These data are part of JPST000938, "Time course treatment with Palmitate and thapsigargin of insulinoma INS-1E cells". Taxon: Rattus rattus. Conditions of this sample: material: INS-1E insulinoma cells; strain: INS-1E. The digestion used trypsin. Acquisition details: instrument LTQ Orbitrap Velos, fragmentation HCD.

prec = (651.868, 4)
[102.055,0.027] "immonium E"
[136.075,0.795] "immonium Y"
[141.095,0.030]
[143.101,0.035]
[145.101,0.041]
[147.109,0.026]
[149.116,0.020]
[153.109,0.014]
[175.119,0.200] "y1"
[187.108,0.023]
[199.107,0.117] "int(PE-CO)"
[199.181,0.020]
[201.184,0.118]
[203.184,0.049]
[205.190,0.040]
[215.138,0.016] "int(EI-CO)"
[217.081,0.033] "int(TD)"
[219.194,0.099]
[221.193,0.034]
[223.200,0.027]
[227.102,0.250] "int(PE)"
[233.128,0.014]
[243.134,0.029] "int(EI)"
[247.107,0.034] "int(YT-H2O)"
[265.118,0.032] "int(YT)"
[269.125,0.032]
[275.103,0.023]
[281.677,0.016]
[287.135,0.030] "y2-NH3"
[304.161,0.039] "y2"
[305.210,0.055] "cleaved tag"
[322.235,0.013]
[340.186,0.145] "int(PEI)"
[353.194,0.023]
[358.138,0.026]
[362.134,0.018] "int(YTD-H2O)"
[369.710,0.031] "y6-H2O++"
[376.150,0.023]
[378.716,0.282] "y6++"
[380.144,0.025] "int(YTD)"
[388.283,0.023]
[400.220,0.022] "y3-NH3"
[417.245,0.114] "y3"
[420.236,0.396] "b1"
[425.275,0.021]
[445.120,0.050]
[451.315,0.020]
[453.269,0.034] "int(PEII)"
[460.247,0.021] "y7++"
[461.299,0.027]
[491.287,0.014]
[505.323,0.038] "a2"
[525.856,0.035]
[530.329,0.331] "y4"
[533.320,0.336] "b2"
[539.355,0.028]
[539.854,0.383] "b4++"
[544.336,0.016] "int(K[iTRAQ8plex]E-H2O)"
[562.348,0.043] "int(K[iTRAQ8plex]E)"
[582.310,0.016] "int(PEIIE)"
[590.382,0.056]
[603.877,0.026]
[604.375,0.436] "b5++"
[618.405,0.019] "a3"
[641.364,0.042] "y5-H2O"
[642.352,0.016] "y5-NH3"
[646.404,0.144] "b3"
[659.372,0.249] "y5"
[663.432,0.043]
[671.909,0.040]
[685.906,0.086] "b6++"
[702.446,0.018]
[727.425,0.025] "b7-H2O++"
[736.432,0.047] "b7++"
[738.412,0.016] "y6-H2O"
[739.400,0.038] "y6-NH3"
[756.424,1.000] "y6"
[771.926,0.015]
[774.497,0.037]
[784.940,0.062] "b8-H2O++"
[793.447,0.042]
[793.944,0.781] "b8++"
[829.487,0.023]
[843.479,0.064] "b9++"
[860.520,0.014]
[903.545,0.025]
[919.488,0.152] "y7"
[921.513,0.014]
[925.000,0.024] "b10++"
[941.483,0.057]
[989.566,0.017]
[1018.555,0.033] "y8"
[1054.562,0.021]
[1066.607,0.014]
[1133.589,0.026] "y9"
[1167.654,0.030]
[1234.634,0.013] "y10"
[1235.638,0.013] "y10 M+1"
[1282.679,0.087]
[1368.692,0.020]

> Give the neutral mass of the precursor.
A neutral mass of 2603.443 Da follows from (m/z − 1.00728) × 4.

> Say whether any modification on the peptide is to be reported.
Yes (an iTRAQ 8-plex tag on the N-terminus and an iTRAQ 8-plex tag on K4).

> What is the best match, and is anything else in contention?
[iTRAQ8plex]-DIIK[iTRAQ8plex]EYTDVYPEIIER - strong, 90%

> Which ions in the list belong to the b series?
b1, b2, b3, b4, b5, b6, b7, b8, b9 and b10.

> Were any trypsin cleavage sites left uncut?
1 in total, after K4.

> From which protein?
Melanoma-associated antigen D1 (Maged2, A0A0G2K8U1, Rattus norvegicus), residues 308 to 323.